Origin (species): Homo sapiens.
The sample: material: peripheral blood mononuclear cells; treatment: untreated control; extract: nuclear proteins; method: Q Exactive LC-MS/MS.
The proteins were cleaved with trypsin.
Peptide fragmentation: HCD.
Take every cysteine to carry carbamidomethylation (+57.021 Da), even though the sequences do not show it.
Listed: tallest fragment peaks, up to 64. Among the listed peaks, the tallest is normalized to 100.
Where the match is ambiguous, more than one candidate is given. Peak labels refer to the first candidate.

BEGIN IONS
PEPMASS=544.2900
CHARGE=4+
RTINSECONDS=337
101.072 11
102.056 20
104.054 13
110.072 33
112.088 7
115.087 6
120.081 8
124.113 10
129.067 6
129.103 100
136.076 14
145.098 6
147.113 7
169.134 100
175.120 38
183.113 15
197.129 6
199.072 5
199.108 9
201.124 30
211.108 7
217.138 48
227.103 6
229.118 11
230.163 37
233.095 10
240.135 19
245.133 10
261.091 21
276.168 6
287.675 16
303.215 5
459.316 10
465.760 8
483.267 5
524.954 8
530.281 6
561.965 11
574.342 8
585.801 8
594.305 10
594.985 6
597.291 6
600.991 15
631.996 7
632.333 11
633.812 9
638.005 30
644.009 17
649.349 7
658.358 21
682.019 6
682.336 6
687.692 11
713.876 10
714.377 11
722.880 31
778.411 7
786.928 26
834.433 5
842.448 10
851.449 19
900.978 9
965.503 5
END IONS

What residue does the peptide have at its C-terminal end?
Arginine (R).

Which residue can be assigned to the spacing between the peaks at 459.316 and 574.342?
The gap equals 115.026 and corresponds to aspartate (D), which has a residue mass of 115.027.

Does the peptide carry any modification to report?
No.

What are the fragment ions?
{"175.120": "y(1)", "459.316": "y(3)", "230.163": "y(3)++", "574.342": "y(4)", "287.675": "y(4)++", "465.760": "y(7)++", "530.281": "y(8)++", "594.305": "y(9)++", "658.358": "y(10)++", "722.880": "y(11)++", "786.928": "y(12)++", "524.954": "y(12)+++", "851.449": "y(13)++", "900.978": "y(14)++", "600.991": "y(14)+++", "965.503": "y(15)++", "644.009": "y(15)+++", "687.692": "y(16)+++", "245.133": "b(2)", "585.801": "y(9)-NH3++", "649.349": "y(10)-H2O++", "713.876": "y(11)-H2O++", "778.411": "y(12)-NH3++", "842.448": "y(13)-H2O++", "217.138": "a(2)", "201.124": "internal EV-CO", "211.108": "internal EV-H2O", "229.118": "internal EV", "233.095": "internal ME-CO", "261.091": "internal ME", "101.072": "imm. Q", "102.056": "imm. E", "104.054": "imm. M", "112.088": "imm. R-NH3", "714.377": "y(11)-H2O++ isotope"}

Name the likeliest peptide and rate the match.
1. LMEVEKEKQELQDDKRR	0.90

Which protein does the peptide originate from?
Nucleoprotein TPR (TPR, P12270), residues 1008 to 1024.

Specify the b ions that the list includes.
b2.